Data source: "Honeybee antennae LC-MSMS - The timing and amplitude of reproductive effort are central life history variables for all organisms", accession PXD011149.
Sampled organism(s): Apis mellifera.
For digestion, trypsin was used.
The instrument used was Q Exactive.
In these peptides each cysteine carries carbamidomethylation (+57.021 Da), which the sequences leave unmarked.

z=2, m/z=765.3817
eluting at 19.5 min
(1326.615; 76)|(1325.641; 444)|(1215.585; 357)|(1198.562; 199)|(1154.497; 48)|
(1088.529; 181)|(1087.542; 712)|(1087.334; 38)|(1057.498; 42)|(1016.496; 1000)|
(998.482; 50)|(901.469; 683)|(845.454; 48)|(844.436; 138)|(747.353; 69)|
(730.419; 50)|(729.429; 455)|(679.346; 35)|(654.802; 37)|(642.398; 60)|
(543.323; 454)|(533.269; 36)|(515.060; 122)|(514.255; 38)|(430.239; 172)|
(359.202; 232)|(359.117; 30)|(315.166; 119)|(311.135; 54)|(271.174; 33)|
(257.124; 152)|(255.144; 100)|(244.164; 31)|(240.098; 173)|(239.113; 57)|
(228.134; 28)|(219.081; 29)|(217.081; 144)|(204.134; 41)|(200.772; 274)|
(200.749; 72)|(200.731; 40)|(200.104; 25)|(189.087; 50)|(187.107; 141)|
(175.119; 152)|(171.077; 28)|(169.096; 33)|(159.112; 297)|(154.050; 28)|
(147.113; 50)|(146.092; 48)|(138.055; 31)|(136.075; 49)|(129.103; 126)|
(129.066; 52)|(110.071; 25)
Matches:
  SVQQAN(deam)GDSVLASPR: 0.99
Modified residues: deamidation on N6
Monoisotopic mass: 1528.7481 Da
Intensity explained: 74%
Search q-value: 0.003
Taxon: Apis mellifera
Observed mass: 1528.749 Da
Order taken from the database: S1-V2, S13-P14
Marked peaks: a2 (159.112); b2-H2O (169.096); y1 (175.119); b2 (187.107); QA internal (200.104); VQ internal (228.134); y2-NH3 (255.144); QQ internal (257.124); b3 (315.166); AN(deam)GD internal (359.117); y3 (359.202); y4 (430.239); b5 (514.255); y5 (543.323); y6 (642.398); y7 (729.429); y8 (844.436); y9 (901.469); y10-H2O (998.482); y10 (1016.496); y11 (1087.542); y12-NH3 (1198.562); y12 (1215.585); y13-H2O (1325.641); y13-NH3 (1326.615)